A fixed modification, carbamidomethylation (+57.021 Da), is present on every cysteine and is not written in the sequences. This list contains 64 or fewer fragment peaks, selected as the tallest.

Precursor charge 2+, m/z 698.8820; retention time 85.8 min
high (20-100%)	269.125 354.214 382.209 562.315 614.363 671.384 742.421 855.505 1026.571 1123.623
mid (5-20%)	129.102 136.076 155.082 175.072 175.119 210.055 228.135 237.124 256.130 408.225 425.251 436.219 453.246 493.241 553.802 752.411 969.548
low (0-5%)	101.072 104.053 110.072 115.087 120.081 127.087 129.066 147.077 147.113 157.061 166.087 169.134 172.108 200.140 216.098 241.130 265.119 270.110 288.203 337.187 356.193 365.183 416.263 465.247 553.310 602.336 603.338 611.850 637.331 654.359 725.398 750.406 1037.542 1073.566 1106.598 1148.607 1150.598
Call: SSVPGNLAGPTQLR [very high]
Mass error: +1.7 ppm
Share of listed intensity explained: 81%
Bonds covered: 11 of 13
Order not shown by the fragments: P10-T11
Identified fragments: 101.07 imm. Q, 127.09 int. PG-CO, 129.07 int. AG, 147.08 a2, 155.08 int. PG, 157.06 b2-H2O, 175.07 b2, 175.12 y1, 200.14 int. NL-CO, 228.14 int. NL, 256.13 b3-H2O, 269.13 int. PGN, 288.20 y2, 356.19 int. GNLA, 382.21 int. PGNL, 416.26 y3, 453.25 int. PGNLA, 553.31 y11-H2O²⁺, 553.80 y11-NH3²⁺, 562.32 y11²⁺, 603.34 y12-NH3²⁺, 611.85 y12²⁺, 614.36 y5, 637.33 b7-H2O, 654.36 y6-NH3, 671.38 y6, 725.40 y7-NH3, 742.42 y7, 855.51 y8, 969.55 y9, 1026.57 y10, 1106.60 y11-NH3, 1123.62 y11

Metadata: The analysed material came from Homo sapiens. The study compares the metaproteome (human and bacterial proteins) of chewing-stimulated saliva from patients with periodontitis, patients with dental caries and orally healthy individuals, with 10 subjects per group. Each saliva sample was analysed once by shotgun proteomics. Recorded for this sample: material: stimulated saliva; extract: LysC and trypsin digest; method: nano-LC C18 reversed phase, Q Exactive HF, top12 DDA HCD. Method used for fragmentation: HCD.